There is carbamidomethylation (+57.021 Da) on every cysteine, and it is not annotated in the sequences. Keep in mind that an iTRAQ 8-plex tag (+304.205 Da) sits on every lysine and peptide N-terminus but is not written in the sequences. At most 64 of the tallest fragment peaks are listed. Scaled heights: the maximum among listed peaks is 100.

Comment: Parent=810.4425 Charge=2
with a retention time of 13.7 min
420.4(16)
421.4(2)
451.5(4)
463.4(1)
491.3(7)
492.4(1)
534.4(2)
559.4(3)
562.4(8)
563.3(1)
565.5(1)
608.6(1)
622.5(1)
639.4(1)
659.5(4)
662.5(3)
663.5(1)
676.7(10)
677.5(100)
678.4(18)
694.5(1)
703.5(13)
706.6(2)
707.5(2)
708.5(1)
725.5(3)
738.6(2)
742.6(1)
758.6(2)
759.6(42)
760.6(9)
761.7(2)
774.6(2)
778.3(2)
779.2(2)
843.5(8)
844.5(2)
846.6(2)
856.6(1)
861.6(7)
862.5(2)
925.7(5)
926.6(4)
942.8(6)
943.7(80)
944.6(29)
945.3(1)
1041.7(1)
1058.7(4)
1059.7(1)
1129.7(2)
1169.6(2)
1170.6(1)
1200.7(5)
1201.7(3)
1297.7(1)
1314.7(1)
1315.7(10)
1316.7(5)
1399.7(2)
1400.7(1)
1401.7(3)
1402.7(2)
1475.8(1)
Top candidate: DAADPSPPNK
Conf.: 0.99
Modifications: only the fixed ones; Mass error: -4.4 ppm; Bond coverage: 9 of 9; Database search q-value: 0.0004; Precursor neutral mass: 1618.870 Da
Fragment annotation: 420.4: b1; 421.4: b1 M+1; 451.5: y1; 491.3: b2; 492.4: b2 M+1; 562.4: b3; 563.3: b3 M+1; 565.5: y2; 659.5: b4-18; 662.5: y3; 663.5: y3 M+1; 677.5: b4; 678.4: b4 M+1; 759.6: y4; 760.6: y4 M+1; 774.6: b5; 843.5: b6-18; 844.5: b6-18 M+1; 846.6: y5; 861.6: b6; 862.5: b6 M+1; 925.7: y6-18; 943.7: y6; 944.6: y6 M+1; 1058.7: y7; 1059.7: y7 M+1; 1129.7: y8; 1200.7: y9; 1201.7: y9 M+1

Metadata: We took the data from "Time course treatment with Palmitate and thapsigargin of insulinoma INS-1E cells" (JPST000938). The sample analysed here came from Rattus rattus. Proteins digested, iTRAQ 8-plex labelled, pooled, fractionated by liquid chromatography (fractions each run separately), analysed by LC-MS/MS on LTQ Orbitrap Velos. Sample conditions: material: INS-1E insulinoma cells; strain: INS-1E. Proteins were digested with trypsin. These are CID spectra acquired on LTQ Orbitrap Velos. Expect fragment mass errors of up to 0.5 m/z.